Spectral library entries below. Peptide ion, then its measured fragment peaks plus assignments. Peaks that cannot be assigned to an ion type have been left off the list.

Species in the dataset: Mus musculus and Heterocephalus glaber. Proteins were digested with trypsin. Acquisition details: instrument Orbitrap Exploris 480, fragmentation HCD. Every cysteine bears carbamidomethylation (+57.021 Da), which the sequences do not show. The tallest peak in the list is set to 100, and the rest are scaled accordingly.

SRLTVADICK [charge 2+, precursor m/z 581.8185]
129.1024	11	y1-H2O+
130.0871	10	y1-NH3+
133.0431	12	immonium C(cam)
147.1133	14	y1+
227.1144	4	b2-NH3+
289.1355	4	y2-H2O+
290.1174	3	y2-NH3+
307.1440	29	y2+
420.2264	15	y3+
557.3454	4	b5+
606.2922	3	y5+
628.3770	6	b6+
743.4071	100	b7+
856.4912	24	b8+
988.5273	6	a9+
1016.5150	7	b9+
Estimated confidence: 0.99

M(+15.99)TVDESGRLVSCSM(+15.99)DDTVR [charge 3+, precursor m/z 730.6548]
175.1194	13	y1+
221.0964	16	a2+
249.0910	42	b2+
375.2369	18	y3+
490.2657	13	y4+
605.2868	18	y5+
767.8711	36	y14-CH4SO++
799.8724	22	y14++
832.3918	40	y15-CH4SO++
839.3666	16	y7+
864.3903	47	y15++
889.9072	96	y16-CH4SO++
912.9066	14	y16-H2O++
921.9050	100	y16++
939.4357	65	y17-CH4SO++
971.4318	70	y17++
1021.9612	12	y18++
1086.4154	22	y9+
Estimated confidence: 0.99

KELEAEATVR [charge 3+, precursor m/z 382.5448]
155.0823	13	int. AT-H2O
158.0925	7	y1-NH3+
173.0917	12	int. AT
175.1190	38	y1+
188.1219	8	y3++
201.0867	17	int. EA
240.1351	18	b2-H2O+
274.1879	34	y2+
288.1595	9	y5++
353.2207	9	b3-H2O+
371.2293	23	b3+
375.2362	83	y3+
428.2628	18	y4-H2O+
446.2722	100	y4+
482.2644	13	b4-H2O+
500.2700	34	b4+
553.2971	17	b5-H2O+
557.3044	44	y5-H2O+
571.3109	32	b5+
575.3160	34	y5+
628.3361	9	y6-H2O+
700.3506	16	b6+
Estimated confidence: 0.99